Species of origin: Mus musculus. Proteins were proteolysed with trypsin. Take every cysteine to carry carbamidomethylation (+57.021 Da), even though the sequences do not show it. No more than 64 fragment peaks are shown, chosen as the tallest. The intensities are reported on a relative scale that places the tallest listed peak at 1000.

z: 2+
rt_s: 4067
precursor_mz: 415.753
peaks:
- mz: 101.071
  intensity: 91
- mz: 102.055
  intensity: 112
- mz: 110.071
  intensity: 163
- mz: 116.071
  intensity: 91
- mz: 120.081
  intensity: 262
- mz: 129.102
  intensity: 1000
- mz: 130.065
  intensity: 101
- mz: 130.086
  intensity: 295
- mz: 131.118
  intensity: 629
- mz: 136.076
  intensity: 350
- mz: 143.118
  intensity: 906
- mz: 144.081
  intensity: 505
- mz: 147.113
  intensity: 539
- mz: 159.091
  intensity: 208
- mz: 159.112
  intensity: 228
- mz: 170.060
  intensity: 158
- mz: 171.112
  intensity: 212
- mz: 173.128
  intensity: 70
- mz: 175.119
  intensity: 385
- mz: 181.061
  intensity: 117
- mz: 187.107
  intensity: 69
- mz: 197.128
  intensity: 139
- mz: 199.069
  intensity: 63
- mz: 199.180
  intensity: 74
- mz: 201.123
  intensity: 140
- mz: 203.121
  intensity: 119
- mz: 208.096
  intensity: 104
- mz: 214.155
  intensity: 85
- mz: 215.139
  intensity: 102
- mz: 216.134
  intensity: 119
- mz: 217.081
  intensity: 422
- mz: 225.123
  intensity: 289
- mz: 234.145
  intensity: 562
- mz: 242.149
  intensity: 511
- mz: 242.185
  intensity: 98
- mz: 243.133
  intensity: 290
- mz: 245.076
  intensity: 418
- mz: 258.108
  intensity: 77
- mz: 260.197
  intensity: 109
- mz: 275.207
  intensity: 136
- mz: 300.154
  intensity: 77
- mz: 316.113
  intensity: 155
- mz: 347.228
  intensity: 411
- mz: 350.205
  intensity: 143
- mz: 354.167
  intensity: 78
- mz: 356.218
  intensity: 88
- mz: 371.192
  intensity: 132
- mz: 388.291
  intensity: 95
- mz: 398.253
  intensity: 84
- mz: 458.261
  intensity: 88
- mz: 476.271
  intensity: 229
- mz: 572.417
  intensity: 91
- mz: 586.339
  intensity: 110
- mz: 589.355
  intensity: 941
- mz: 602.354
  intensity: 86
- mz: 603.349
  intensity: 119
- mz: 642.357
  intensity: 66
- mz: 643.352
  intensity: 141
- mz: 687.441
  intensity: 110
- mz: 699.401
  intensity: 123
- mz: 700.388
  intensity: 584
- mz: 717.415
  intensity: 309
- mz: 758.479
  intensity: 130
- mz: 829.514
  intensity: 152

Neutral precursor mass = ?
829.491 Da, which is the difference m/z − 1.00728 multiplied by 2.

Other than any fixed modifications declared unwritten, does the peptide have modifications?
No, none.

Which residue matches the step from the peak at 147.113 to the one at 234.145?
A difference of 87.032 is observed; it matches serine (S), residue mass 87.032.

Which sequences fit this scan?
LQLELSK (confident, 99%)

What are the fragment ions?
mz,ion
147.113,y1 +K
234.145,y2 +S
347.228,y3 +L
476.271,y4 +E
589.355,y5 +L
717.415,y6 +Q
242.149,b2 +LQ
129.102,y1-H2O
130.086,y1-NH3
216.134,y2-H2O
458.261,y4-H2O
699.401,y6-H2O
700.388,y6-NH3
350.205,y6-H2O 2+
225.123,b2-NH3
214.155,a2
356.218,int. LEL
371.192,int. QLE
101.071,Q immonium
102.055,E immonium

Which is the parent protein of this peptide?
Prelamin-A/C (Lmna, P48678), residues 102 to 108.

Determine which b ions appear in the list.
b2.

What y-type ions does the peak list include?
y1, y2, y3, y4, y5 and y6.